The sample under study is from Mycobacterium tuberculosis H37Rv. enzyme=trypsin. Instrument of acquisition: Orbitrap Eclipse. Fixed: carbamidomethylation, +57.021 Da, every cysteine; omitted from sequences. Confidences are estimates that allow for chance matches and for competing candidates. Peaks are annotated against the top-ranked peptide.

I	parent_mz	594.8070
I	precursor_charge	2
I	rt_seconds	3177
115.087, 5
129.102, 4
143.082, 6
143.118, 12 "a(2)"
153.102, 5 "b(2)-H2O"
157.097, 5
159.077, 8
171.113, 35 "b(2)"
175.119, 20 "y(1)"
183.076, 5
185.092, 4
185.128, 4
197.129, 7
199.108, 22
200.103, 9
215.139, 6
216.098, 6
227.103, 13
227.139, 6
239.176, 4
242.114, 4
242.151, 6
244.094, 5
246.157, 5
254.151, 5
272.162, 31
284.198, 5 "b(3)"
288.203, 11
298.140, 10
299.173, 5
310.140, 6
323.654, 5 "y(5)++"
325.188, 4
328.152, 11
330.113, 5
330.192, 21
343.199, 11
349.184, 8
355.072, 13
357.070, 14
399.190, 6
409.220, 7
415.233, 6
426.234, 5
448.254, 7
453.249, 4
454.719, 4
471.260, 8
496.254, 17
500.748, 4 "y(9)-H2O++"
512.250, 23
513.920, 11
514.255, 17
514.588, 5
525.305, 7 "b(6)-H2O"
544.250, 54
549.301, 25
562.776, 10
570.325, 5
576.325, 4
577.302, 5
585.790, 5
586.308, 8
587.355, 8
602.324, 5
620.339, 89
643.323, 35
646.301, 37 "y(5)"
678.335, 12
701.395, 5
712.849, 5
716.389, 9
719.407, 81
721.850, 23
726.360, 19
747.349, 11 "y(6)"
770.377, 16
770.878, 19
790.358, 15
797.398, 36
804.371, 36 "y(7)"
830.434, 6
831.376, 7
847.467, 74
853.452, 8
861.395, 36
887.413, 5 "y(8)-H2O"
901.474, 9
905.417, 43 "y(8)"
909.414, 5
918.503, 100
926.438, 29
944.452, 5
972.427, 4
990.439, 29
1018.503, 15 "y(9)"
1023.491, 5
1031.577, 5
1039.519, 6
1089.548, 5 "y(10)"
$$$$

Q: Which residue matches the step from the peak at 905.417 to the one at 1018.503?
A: The step is 113.086; leucine or isoleucine (L/I) has residue mass 113.084 and matches it.

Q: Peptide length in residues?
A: 11 residues.

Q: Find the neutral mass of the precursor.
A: 1187.599 Da, obtained as 2 × (m/z − 1.00728).

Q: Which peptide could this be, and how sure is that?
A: VALTGTPMENR (almost certain, 99%)
Another precursor seems to contribute: TPEAM[Oxidation]FSYAR, 2+, precursor 594.77. Ions: 199.108: b(2), 246.157: y(2), 328.152: b(3), 399.190: b(4), 409.220: y(3), 496.254: y(4), 643.323: y(5), 790.358: y(6), 861.395: y(7), 990.439: y(8)